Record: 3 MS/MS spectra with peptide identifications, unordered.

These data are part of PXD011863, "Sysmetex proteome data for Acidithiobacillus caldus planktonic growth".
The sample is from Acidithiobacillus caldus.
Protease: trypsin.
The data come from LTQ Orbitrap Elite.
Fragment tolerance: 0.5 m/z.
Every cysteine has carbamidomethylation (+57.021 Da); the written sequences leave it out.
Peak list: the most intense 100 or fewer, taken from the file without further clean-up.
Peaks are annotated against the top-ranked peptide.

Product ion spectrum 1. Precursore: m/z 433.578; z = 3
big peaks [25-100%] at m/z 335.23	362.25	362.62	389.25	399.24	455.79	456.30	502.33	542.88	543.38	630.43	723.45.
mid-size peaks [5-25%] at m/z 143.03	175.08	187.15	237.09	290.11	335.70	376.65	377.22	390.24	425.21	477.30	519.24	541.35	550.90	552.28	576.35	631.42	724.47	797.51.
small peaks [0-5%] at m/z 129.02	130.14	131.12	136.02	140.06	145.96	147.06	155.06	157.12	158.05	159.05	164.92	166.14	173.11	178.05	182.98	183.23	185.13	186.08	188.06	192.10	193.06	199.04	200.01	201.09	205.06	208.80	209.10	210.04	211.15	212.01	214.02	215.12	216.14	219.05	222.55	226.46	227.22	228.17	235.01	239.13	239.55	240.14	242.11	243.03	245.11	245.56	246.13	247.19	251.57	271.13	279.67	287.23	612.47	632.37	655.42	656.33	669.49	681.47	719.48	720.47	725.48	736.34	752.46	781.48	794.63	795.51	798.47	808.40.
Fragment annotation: b8++ at 455.79; y3+ at 389.25; y5+ at 630.43; b7++ at 399.24; y4+ at 502.33; b6++ at 335.23; b5+ at 541.35; y3+ M+1 at 390.24; y5+ M+1 at 631.42; y2+ at 290.11; y1+ at 175.08; b7+ at 797.51; b6+ at 669.49; b5++ at 271.13; b7+ M+1 at 798.47
Top candidate: REAALQQLVDR (0.99)
Mods: none; Observed mass: 1297.712 Da

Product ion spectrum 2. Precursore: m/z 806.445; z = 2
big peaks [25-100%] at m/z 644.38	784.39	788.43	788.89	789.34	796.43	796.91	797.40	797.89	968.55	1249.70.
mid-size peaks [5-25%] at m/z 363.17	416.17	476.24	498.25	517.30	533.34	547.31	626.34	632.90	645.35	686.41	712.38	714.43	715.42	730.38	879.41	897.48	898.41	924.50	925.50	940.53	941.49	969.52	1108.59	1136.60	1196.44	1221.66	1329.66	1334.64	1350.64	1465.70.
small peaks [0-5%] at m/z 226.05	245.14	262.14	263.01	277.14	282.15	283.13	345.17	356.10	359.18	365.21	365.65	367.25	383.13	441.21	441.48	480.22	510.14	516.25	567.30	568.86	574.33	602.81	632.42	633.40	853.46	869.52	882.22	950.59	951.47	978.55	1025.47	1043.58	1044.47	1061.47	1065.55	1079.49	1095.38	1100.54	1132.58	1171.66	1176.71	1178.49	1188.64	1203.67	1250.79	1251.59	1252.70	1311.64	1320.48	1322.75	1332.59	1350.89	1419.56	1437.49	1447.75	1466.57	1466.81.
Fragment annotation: b11+ at 968.55; p-H2O++ at 797.40; y6+ at 644.38; b9+ at 796.43; b14+ at 1249.70; a11+ at 940.53; b13+ at 1136.60; b16+ at 1465.70; b10+ at 897.48; y7+ at 715.42; b7+ at 626.34; y3+ at 363.17; y4+ at 476.24; y6+ M+1 at 645.35; b10+ M+1 at 898.41; b15+ at 1350.64; y5+ at 547.31; a14+ at 1221.66; a13+ at 1108.59; b10-H2O+ at 879.41; y3-H2O+ at 345.17; b4+ at 441.21; b11-H2O+ at 950.59; y12+ at 1100.54; b14+ M+1 at 1250.79; a10+ at 869.52; y13+ at 1171.66; y11+ at 1043.58; b12+ at 1065.55; b16+ M+1 at 1466.57; y2+ at 262.14; y11+ M+1 at 1044.47; b16-H2O+ at 1447.75
Top candidate: GINRAGGGLTAPALTDK (0.99)
Mods: none; Observed mass: 1610.875 Da

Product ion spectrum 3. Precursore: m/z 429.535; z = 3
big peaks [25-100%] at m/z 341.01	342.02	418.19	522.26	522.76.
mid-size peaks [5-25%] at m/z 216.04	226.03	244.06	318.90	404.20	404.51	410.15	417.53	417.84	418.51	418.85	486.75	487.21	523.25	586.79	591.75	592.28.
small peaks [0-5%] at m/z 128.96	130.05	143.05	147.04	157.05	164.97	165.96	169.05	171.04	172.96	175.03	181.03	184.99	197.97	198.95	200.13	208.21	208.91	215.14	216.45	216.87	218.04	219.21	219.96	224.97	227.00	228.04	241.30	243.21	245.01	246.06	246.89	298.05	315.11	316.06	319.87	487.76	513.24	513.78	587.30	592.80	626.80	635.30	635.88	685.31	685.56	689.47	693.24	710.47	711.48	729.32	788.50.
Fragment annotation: y10++ at 522.26; b2+ at 244.06; y9-H2O+++ at 318.90; b2-H2O+ at 226.03; y9++ at 486.75; y11++ at 586.79; b3+ at 315.11
Top candidate: NEADASMHGARK (0.90)
Mods: none; Observed mass: 1285.583 Da